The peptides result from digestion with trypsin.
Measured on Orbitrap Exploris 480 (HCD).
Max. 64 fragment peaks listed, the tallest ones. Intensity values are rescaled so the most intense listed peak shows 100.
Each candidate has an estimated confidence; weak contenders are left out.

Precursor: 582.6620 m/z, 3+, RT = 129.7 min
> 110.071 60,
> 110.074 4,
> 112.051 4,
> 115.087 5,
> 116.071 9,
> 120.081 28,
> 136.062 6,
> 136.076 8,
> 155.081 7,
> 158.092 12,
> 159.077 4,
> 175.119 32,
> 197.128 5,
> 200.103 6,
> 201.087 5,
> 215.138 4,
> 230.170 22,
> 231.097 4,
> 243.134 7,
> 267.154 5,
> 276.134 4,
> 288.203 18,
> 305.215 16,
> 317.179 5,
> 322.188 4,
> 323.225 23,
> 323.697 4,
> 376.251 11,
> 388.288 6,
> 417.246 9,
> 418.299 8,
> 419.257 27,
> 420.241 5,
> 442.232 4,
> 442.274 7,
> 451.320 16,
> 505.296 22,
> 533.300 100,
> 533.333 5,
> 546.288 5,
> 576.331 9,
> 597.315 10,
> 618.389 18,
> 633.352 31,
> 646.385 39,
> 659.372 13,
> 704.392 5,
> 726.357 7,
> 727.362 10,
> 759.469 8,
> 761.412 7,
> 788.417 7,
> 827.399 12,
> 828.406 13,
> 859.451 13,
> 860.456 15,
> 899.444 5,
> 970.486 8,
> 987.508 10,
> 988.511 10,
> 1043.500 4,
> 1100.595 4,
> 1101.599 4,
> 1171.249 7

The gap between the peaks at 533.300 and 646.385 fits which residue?
Observed difference: 113.085. Matching residue: leucine or isoleucine (L/I). Residue mass: 113.084.

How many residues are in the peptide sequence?
The peptide has 12 residues.

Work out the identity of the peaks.
y1 (175.119), y2 (288.203), y3 (417.246), y4 (546.288), y5 (659.372), y6 (788.417), y7 (859.451), y8 (987.508), y9 (1100.595), b1 (419.257), b2 (533.300), b3 (646.385), b4 (759.469), y1-NH3 (158.092), y8-NH3 (970.486), a3 (618.389), int QA (200.103), int AE (201.087), int EL-CO (215.138), int EL (243.134), int LQAE (442.232), tag ion (305.215), y8 iso1 (988.511), y9 iso1 (1101.599)

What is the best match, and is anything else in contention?
(+304.21)-NNLLQAELEELR 0.99

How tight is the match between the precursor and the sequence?
Calculated m/z 582.6621 implies an error of -0.1 ppm.